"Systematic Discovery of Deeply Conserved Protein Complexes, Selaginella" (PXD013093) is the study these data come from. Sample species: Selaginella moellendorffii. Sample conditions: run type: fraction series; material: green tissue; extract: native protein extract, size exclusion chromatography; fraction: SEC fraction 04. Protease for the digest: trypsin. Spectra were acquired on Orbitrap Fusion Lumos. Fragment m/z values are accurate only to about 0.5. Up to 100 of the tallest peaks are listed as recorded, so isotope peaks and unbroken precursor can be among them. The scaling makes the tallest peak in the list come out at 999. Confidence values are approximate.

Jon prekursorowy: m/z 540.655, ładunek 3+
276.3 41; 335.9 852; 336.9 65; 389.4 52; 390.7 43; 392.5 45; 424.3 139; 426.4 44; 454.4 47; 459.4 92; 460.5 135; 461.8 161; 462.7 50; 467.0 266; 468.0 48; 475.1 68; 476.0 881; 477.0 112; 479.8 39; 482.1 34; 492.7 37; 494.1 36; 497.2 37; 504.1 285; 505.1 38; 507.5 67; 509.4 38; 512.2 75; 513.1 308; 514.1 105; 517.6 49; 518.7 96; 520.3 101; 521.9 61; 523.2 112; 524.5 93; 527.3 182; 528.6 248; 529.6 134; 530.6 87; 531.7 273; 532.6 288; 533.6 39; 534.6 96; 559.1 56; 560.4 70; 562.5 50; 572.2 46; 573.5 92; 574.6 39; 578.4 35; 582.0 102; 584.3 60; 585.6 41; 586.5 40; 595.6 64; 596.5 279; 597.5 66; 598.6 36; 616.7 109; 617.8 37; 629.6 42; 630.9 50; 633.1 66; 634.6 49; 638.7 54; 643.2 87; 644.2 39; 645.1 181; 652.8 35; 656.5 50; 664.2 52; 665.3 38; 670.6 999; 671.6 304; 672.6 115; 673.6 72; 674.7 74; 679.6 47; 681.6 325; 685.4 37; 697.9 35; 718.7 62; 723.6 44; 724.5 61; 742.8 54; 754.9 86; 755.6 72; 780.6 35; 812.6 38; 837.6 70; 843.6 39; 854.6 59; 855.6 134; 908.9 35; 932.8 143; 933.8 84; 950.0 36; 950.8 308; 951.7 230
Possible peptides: {"GDKPVVPSGLPIALTR": "99%"}
PTMs: none; Molecular formula: C73H126N20O21; Theoretical neutral mass: 1618.9406 Da; Explained intensity: 44%; Bonds covered: 8 of 15; Observed mass: 1618.943 Da
Labelled peaks:
670.6 → y6+
476.0 → b10++
335.9 → y6++
513.1 → y10++
950.8 → b10+
671.6 → y6+ M+1
596.5 → b6+
467.0 → b10-H2O++
951.7 → b10+ M+1
460.5 → y4+
616.7 → b13++
524.5 → b11++
573.5 → y5+
837.6 → b9+
597.5 → b6+ M+1
389.4 → y3+
276.3 → y2+
574.6 → y5+ M+1
780.6 → b8+